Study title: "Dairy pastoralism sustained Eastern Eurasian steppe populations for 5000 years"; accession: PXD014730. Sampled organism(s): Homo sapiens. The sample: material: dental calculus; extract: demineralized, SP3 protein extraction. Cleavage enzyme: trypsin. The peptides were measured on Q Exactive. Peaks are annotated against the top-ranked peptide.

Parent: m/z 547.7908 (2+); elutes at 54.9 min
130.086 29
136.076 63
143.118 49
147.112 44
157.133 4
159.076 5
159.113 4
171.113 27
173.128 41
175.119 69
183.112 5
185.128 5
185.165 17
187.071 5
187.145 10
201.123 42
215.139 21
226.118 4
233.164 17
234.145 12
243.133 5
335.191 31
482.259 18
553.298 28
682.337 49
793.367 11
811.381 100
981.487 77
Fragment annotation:
| m/z | ion |
|---|---|
| 130.086 | y1-NH3 |
| 143.118 | a2 |
| 147.112 | y1 |
| 171.113 | b2 |
| 215.139 | int(IE-CO) |
| 234.145 | y2 |
| 243.133 | int(IE) |
| 335.191 | y3 |
| 482.259 | y4 |
| 553.298 | y5 |
| 682.337 | y6 |
| 793.367 | y7-H2O |
| 811.381 | y7 |
| 981.487 | y9 |
What it could be: {"LGIEEAFTSK": 0.99}
Formula: C49H79N11O17 | Monoisotopic mass: 1093.5655 Da | Precursor error: +1.4 ppm | Share of listed intensity explained: 63% | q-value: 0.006 | Protein's organism: Homo sapiens | Neutral mass: 1093.567 Da